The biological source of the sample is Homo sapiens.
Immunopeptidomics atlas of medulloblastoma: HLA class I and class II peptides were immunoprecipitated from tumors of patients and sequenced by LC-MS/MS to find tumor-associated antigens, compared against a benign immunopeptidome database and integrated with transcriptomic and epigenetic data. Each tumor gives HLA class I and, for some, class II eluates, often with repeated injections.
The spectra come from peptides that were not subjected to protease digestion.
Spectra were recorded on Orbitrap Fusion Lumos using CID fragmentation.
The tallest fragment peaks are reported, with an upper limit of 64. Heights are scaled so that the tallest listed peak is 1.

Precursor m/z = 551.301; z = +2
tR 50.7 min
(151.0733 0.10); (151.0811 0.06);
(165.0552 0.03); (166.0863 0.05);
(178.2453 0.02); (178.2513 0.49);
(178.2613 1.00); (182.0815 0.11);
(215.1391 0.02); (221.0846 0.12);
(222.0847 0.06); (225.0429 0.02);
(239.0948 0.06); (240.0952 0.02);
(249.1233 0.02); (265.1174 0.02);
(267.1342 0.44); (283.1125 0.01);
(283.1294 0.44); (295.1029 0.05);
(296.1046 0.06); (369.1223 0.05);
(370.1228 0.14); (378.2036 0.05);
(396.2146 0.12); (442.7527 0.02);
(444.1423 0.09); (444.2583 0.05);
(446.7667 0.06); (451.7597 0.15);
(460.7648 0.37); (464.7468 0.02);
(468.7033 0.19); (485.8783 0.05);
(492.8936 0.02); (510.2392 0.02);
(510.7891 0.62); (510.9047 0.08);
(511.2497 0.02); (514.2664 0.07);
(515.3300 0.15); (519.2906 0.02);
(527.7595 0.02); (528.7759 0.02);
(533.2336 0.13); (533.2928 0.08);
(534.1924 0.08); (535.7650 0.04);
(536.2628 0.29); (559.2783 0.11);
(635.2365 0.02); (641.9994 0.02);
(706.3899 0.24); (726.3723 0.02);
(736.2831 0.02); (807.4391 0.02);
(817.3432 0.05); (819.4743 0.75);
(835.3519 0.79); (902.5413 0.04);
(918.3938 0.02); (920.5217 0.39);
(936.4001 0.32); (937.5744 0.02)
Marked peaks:
* 182.08 = y1 +Y
* 283.13 = y2 +T
* 396.21 = y3 +I
* 559.28 = y4 +Y
* 444.26 = b4
* 706.39 = b6 +VY
* 819.47 = b7 +I
* 920.52 = b8 +T
* 460.76 = b8 2+
* 265.12 = y2-H2O
* 378.20 = y3-H2O
* 451.76 = b8-H2O 2+
ID: SRTVVYITY
Estimated confidence: confident, 99%
Mods: none
Share of listed intensity explained: 31%
Bonds covered: 5 of 8
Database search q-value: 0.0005